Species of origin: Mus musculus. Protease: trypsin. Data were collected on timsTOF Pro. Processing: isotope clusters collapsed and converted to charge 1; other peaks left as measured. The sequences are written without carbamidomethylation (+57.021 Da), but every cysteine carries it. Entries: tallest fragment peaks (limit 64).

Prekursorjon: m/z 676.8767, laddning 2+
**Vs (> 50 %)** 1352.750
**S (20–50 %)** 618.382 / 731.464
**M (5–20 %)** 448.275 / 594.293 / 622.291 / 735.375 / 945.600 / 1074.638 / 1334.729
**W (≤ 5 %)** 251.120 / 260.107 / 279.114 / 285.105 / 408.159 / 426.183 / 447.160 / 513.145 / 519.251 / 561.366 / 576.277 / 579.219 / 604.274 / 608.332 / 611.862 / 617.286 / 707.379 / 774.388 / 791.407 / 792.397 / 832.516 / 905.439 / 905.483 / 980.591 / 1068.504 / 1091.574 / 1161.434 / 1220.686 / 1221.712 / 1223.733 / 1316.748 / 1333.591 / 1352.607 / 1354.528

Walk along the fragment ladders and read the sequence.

The precursor has m/z 676.8767 and charge 2+, which gives a neutral mass of 1351.739 Da.

In the y series, reading runs from the C-terminus and begins at water plus a proton (19.018):
y ion 448.275: +429.257 = a gap, not read here
y ion 561.366: +113.091 = L/I
y ion 618.382: +57.016 = G
y ion 731.464: +113.082 = L/I
y ion 945.600: +214.136 = tentatively L/I + T, order unknown
y ion 1074.638: +129.038 = E
y ion 1221.712: +147.074 = F
MH+ minus the last y ion: 131.03 = M

b ladder (N-terminus first), start = proton (1.007):
b2 279.114: +278.107 = tentatively D + Y, or F + M, order unknown
b3 408.159: +129.045 = E
b ion 622.291: +214.132 = tentatively L/I + T, order unknown
b ion 735.375: +113.084 = L/I
b ion 792.397: +57.022 = G
b ion 905.483: +113.086 = L/I
Whole peptide (MH+, less water) minus the last b ion: 429.25 = a gap, not read here

Reading, N- to C-terminus: MFE(214.132 Da)LGL(429.257 Da) (unresolved stretches are given as masses). Read L as L or I.

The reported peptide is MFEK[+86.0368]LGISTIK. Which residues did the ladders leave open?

K[+86.0368] weighs 214.132, for the gap of 214.132.
STIK weighs 429.259, for the gap of 429.257.
Its calculated mass is 1351.742 Da, and the precursor gives 1351.739.

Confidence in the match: probable, 90%
Peak annotations: a2 (251.120), b2 (279.114), b3 (408.159), y4 (448.275), y5 (561.366), a4 (594.293), b4-H2O (604.274), y6 (618.382), b4 (622.291), a5 (707.379), y7 (731.464), b5 (735.375), b6-H2O (774.388), b6 (792.397), b7 (905.483), y8 (945.600), y9 (1074.638), y10 (1221.712), precursor (1352.750)